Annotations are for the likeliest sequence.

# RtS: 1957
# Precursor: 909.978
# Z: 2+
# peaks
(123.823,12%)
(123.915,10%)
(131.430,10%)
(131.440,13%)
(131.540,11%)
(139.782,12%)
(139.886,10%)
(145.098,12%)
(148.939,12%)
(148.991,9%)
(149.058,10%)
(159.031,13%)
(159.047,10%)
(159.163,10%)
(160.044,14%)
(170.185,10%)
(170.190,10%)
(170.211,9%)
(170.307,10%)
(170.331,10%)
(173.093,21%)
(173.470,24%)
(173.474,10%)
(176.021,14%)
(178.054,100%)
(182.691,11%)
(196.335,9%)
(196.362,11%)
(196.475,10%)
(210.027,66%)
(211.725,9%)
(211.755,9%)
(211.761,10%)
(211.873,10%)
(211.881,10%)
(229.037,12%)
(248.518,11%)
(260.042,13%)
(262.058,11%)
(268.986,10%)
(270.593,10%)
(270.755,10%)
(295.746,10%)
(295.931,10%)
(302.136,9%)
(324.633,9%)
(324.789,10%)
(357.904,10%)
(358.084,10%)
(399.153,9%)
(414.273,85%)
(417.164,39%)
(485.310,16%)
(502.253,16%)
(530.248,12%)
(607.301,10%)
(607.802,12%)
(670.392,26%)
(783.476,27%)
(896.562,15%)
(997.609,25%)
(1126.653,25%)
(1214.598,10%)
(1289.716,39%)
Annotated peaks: 414.273 -> y4+, 485.310 -> y5+, 670.392 -> y7+, 783.476 -> y8+, 896.562 -> y9+, 997.609 -> y10+, 1126.653 -> y11+, 1289.716 -> y12+, 173.093 -> b2+, 302.136 -> b3+, 417.164 -> b4+, 530.248 -> b5+, 399.153 -> b4-H2O+, 145.098 -> a2+, 502.253 -> a5+
Ranking:
1. TAEDIYETLINAAPGIK: near certain
PTMs: none
Chemical formula: C81H131N19O28
Intensity explained: 36%
Residues whose order the peaks leave open: T1-A2, N11-A12, P14-K17

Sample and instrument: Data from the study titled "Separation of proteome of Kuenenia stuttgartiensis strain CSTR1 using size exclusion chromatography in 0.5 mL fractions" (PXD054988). The material is from Candidatus Kuenenia stuttgartensis. Recorded for this sample: run type: fraction series; strain: CSTR1; material: cell extract; extract: size exclusion fraction F17 (0.5 mL); fraction: F17. Protease: trypsin. Which instrument and fragmentation? Orbitrap Fusion and HCD.